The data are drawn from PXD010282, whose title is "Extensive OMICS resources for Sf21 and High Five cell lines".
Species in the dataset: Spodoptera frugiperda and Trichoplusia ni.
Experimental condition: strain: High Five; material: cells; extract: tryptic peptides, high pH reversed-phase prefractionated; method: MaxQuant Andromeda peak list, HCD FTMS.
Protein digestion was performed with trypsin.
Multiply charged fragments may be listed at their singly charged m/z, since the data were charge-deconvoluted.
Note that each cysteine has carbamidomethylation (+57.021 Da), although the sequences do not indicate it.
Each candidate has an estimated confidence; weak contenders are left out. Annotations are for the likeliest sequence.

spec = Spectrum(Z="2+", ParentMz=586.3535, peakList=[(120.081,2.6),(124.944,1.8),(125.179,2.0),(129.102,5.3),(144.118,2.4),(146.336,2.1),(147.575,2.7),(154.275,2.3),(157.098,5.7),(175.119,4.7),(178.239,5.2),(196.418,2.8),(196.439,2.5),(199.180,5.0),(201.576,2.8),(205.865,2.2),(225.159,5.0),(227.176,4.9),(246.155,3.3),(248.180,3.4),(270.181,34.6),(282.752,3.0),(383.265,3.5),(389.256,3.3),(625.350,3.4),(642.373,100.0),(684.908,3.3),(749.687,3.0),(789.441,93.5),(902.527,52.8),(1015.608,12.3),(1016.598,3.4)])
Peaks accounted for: y1 +R (175.12) | y2 +A (246.16) | y5 +PWL (642.37) | y6 +F (789.44) | y7 +L (902.53) | y8 +I (1015.61) | b2 +GV (157.10) | b3 +I (270.18) | b4 +L (383.27) | y5-NH3 (625.35) | a2 (129.10) | int(IL-CO) (199.18) | int(IL) (227.18) | imm F (120.08)
Candidate: GVILFPWLAR (99%)
Elemental formula: C59H90N14O11
Theoretical neutral mass: 1170.6913 Da
Precursor mass error: +0.9 ppm
Matched intensity: 86%
Bond coverage: 6 of 9
Precursor neutral mass: 1170.692 Da